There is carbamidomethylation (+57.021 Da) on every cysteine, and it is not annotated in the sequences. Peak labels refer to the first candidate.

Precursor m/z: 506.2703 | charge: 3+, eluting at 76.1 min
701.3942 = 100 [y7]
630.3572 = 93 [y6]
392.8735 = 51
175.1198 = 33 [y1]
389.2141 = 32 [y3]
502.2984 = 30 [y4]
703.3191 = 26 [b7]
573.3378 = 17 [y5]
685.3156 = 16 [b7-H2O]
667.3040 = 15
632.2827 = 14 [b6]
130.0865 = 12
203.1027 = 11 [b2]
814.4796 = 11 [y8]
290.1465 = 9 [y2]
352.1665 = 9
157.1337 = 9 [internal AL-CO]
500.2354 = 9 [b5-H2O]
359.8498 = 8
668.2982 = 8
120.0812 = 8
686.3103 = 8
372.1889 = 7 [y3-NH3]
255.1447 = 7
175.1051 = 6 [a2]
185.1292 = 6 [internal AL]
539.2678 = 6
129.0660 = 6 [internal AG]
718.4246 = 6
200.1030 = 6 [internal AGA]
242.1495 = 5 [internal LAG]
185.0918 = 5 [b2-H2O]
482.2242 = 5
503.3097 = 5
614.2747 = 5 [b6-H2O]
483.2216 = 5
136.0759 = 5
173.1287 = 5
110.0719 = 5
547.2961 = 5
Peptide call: TTESVNALAGALVDR [99%]
Theoretical neutral mass: 1515.7893 Da; Error: -0.1 ppm; Matched intensity: 73%; Bonds covered: 10 of 14; Order not shown by the fragments: E3-N6

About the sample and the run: In terms of species, the sample is from Methylocystis hydrogenophila. Conditions of this sample: strain: SC2; material: cells. Peptides were produced with trypsin as the protease. These spectra were measured on Q Exactive.